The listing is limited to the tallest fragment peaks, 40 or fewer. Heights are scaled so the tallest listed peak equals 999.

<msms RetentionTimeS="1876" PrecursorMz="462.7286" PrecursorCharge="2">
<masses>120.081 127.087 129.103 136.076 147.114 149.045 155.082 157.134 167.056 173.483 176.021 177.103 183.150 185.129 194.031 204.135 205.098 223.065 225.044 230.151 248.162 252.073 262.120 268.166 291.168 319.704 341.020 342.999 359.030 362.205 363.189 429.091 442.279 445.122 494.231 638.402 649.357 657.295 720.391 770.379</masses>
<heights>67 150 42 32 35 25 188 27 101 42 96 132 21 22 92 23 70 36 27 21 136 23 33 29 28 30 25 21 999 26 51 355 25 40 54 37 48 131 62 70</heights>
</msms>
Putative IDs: {"GPIYMDTK": "very high, 99%"}
PTMs: none; Intensity explained: 27%; Cleavages seen: 6 of 7; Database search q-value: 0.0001; Measured neutral mass: 923.443 Da
Fragment matches:
- 147.114: y1
- 248.162: y2
- 363.189: y3
- 494.231: y4
- 657.295: y5
- 770.379: y6
- 155.082: b2
- 268.166: b3
- 129.103: y1-H2O
- 230.151: y2-H2O
- 127.087: a2
- 136.076: Y immonium

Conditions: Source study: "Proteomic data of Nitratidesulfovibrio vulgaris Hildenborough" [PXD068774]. The sample was obtained from Nitratidesulfovibrio vulgaris str. Hildenborough. Conditions of this sample: strain: Hildenborough DSM 644; material: whole cell pellet; treatment: no sulfamethoxazole; dose: 0 µM; medium: hydrogen, acetate, sulfate; time: day 31, late stationary phase; extract: tryptic digest of crude extract. Protease used: trypsin. The instrument was Orbitrap Fusion, and the fragmentation method was HCD.